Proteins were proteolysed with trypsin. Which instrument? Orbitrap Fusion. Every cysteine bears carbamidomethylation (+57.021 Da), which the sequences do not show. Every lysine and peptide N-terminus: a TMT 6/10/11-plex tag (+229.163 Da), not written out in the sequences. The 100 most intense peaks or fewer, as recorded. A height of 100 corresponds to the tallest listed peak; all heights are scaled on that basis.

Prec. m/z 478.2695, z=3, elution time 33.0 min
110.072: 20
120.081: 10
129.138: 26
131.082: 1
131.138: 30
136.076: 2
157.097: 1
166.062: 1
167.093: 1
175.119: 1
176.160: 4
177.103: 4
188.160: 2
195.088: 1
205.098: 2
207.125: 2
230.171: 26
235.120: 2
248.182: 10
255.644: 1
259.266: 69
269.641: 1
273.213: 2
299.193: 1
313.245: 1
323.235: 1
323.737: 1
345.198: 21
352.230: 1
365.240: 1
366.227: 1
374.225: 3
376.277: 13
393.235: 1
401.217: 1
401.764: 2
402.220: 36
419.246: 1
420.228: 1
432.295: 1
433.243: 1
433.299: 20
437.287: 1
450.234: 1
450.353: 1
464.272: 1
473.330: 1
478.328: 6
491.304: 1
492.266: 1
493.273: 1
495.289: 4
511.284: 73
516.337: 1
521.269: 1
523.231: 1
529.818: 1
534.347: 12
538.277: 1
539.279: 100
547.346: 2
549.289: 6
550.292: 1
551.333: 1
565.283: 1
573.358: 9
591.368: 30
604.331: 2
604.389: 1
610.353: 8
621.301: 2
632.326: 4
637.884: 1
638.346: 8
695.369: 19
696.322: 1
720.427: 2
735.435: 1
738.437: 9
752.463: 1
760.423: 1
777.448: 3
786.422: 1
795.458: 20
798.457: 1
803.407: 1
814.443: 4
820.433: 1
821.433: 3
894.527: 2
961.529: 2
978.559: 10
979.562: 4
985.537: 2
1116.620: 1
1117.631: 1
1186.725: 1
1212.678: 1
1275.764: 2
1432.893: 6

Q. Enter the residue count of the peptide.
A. The peptide has 10 residues.

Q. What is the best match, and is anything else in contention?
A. N[+0.9840]GHVGFGTGK
Match probability: 0.99

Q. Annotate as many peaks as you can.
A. 376.277 = y1 | 433.299 = y2 | 534.347 = y3 | 591.368 = y4 | 738.437 = y5 | 795.458 = y6 | 894.527 = y7 | 345.198 = b1 | 402.220 = b2 | 539.279 = b3 | 638.346 = b4 | 695.369 = b5 | 450.234 = b7(2+) | 516.337 = y3-H2O | 573.358 = y4-H2O | 720.427 = y5-H2O | 777.448 = y6-H2O | 521.269 = b3-H2O | 374.225 = a2 | 511.284 = a3 | 610.353 = a4 | 157.097 = internal-VG | 167.093 = internal-GH-CO | 177.103 = internal-GF-CO | 195.088 = internal-GH | 205.098 = internal-GF | 110.072 = imm H | 120.081 = imm F | 230.171 = intact tag | 129.138 = reporter ion | 131.138 = reporter ion

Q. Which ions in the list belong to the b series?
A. b1, b2, b3, b4, b5 and b7.

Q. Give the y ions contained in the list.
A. y1, y2, y3, y4, y5, y6 and y7.

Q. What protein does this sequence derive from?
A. Small ribosomal subunit protein uS5 (rpsE, P21467), residues 43 to 52.